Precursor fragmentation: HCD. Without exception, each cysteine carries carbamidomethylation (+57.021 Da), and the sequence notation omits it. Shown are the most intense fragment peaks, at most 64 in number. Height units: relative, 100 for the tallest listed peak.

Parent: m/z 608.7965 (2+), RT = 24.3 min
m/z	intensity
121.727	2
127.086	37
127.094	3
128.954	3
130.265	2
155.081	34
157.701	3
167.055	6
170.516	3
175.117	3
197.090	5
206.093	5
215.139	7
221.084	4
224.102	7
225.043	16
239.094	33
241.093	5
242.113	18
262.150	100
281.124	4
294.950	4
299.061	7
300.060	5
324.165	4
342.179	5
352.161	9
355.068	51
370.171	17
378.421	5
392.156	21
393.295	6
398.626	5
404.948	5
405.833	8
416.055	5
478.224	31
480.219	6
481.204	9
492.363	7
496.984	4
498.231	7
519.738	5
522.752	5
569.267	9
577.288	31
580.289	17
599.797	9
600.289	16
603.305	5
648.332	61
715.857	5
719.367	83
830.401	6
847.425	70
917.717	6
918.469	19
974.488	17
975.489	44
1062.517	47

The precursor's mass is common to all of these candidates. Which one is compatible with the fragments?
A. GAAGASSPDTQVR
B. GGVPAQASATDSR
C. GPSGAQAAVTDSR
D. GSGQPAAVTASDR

The answer is C. Matched b and y fragment ions: 2 for A, 4 for B, 16 for C and 6 for D.

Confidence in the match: 99%
Fragment matches:
| m/z | ion |
|---|---|
| 262.150 | y2 |
| 719.367 | y7 |
| 847.425 | y8 |
| 648.332 | y6 |
| 1062.517 | y11 |
| 975.489 | y10 |
| 127.086 | a2 |
| 155.081 | b2 |
| 478.224 | y4 |
| 577.288 | y5 |
| 918.469 | y9 |
| 242.113 | b3 |
| 580.289 | y12++ |
| 370.171 | b5 |
| 600.289 | p-NH3++ |
| 569.267 | b7 |
| 599.797 | p-H2O++ |
| 352.161 | b5-H2O |
| 481.204 | b6-NH3 |
| 498.231 | b6 |
| 224.102 | b3-H2O |
| 830.401 | y8-NH3 |
| 480.219 | b6-H2O |
| 342.179 | a5 |
| 522.752 | y11-H2O++ |
| 281.124 | b4-H2O |
| 175.117 | y1 |